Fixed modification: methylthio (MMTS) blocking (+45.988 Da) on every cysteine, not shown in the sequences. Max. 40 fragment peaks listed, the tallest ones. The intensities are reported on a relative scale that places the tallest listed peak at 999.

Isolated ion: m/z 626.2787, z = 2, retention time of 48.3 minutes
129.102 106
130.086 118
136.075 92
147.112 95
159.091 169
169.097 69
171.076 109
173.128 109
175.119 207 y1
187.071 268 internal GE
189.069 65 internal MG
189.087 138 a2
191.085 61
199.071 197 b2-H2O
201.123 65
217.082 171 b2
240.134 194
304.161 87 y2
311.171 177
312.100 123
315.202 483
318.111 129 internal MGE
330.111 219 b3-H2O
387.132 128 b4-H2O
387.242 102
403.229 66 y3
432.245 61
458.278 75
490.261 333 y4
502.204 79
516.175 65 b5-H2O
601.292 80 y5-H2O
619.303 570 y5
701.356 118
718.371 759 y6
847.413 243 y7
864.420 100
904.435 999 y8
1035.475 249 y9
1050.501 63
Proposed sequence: ESMGEVESVER
Match confidence: 0.99
Other possibilities: nothing close
PTMs: none | Molecular formula: C49H82N14O22S | Calculated mass: 1250.5449 Da | Intensity explained: 66% | Cleavages seen: 9 of 10 | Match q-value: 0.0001 | From protein: Uncharacterized protein (AXG93_2451s1010, A0A176VHT4) | Protein positions: 230-240 | Measured neutral mass: 1250.543 Da | Order taken from the database: E1-S2

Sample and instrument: Sample from Marchantia polymorpha. The protease here was trypsin. The fragmentation method was HCD, and the measurements were made on Orbitrap Exploris 480.